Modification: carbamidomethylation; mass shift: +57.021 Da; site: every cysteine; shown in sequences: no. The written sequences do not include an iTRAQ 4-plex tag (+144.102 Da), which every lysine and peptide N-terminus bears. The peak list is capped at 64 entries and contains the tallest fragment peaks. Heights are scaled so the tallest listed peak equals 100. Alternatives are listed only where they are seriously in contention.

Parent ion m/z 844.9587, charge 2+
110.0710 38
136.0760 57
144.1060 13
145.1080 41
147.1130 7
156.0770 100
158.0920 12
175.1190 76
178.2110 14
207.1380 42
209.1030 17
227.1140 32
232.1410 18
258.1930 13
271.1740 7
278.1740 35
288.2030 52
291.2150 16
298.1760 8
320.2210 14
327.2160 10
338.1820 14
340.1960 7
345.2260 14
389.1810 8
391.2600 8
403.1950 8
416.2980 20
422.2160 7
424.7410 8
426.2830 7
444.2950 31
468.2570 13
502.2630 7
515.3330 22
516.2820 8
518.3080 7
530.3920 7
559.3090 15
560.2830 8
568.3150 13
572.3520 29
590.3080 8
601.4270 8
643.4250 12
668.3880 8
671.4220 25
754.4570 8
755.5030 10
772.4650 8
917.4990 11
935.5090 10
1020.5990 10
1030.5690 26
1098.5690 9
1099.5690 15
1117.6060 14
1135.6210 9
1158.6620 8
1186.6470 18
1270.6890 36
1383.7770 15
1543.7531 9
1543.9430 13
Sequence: ISVAGVTSGNVGYLAH 99%
Molecular formula: C72[13C]3H121N20[15N]O23; Bonds covered: 13 of 15; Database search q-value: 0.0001; Organism: Mus musculus
Peak labels:
110.0710 38 Imm-H
136.0760 57 Imm-Y
144.1060 13 ?
145.1080 41 tag ion
147.1130 7 ?
156.0770 100 y1
158.0920 12 ?
175.1190 76 ?
178.2110 14 ?
207.1380 42 ?
209.1030 17 y2-H2O
227.1140 32 y2
232.1410 18 ?
258.1930 13 b1
271.1740 7 ?
278.1740 35 ?
288.2030 52 ?
291.2150 16 ?
298.1760 8 ?
320.2210 14 ?
327.2160 10 b2-H2O
338.1820 14 ?
340.1960 7 y3
345.2260 14 b2
389.1810 8 ?
391.2600 8 ?
403.1950 8 ?
416.2980 20 a3
422.2160 7 ?
424.7410 8 ?
426.2830 7 b3-H2O
444.2950 31 b3
468.2570 13 ?
502.2630 7 ?
515.3330 22 b4
516.2820 8 ?
518.3080 7 ?
530.3920 7 ?
559.3090 15 ?
560.2830 8 y5
568.3150 13 ?
572.3520 29 b5
590.3080 8 ?
601.4270 8 ?
643.4250 12 a6
668.3880 8 ?
671.4220 25 b6
754.4570 8 b7-H2O
755.5030 10 ?
772.4650 8 b7
917.4990 11 ?
935.5090 10 ?
1020.5990 10 ?
1030.5690 26 b10
1098.5690 9 ?
1099.5690 15 ?
1117.6060 14 ?
1135.6210 9 ?
1158.6620 8 a12
1186.6470 18 b12
1270.6890 36 ?
1383.7770 15 ?
1543.7531 9 ?
1543.9430 13 ?

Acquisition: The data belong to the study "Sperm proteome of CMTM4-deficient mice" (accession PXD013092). The sample was sourced from Mus musculus. Experimental condition: material: sperm; itraq mix: Cmtm4 knockout and wild type. Digested with trypsin. Data acquired on Q Exactive.